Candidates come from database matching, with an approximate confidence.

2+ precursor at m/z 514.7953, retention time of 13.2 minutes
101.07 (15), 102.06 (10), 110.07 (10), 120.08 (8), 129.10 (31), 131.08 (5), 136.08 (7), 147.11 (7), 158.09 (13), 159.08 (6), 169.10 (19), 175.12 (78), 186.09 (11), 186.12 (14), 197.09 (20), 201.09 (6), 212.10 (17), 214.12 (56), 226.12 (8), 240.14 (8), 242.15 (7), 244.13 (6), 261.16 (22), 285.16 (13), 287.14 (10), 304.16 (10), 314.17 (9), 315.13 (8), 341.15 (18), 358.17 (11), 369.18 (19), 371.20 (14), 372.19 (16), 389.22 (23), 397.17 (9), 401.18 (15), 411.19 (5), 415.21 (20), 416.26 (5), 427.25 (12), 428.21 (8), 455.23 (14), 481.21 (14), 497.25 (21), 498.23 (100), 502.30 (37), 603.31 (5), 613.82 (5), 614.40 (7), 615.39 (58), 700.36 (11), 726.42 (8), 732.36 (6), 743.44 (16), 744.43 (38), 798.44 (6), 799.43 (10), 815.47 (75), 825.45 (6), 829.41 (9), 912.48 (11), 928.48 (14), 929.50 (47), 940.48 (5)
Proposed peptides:
  VNAELLQNK, probability 0.99
Calculated monoisotopic mass: 1027.5662 Da | Precursor mass error: +9.6 ppm | Share of listed intensity explained: 53% | Backbone bonds with an ion: 8 of 8 | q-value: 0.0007 | Protein match: Probable glycine dehydrogenase (decarboxylating) subunit 1 (gcvPA, A0A8S0WHQ8) | Location: 393-401 | Precursor neutral mass: 1027.576 Da
Peak assignments: 101.07 -> imm(Q) | 102.06 -> imm(E) | 129.10 -> y1-H2O | 147.11 -> y1 | 158.09 -> int. NA-CO | 186.09 -> int. NA | 186.12 -> a2 | 197.09 -> b2-NH3 | 201.09 -> int. AE | 214.12 -> b2 | 242.15 -> int. LQ | 244.13 -> y2-NH3 | 261.16 -> y2 | 285.16 -> b3 | 314.17 -> int. AEL | 315.13 -> int. NAE | 371.20 -> y3-H2O | 372.19 -> y3-NH3 | 389.22 -> y3 | 397.17 -> b4-NH3 | 428.21 -> int. NAEL | 502.30 -> y4 | 615.39 -> y5 | 726.42 -> y6-H2O | 744.43 -> y6 | 798.44 -> y7-NH3 | 815.47 -> y7 | 912.48 -> y8-NH3 | 929.50 -> y8

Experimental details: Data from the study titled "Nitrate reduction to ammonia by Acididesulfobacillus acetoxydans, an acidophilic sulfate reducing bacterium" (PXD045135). Derived from Acididesulfobacillus acetoxydans. Cells sonicated, proteins reduced, alkylated, captured by protein aggregation capture, trypsin digested, C8 cleanup; nanoLC EASY-nLC1000 C18 50 min gradient, Orbitrap Exploris 480 DDA, MaxQuant LFQ. Experimental condition: strain: DSM 29876; material: cells; medium: anoxic basal medium with glycerol and yeast extract; time: mid-exponential phase; treatment: nitrate as electron acceptor (20 mM nitrate). Peptides were generated by digestion with trypsin. Spectra were recorded on Orbitrap Exploris 480 using HCD fragmentation.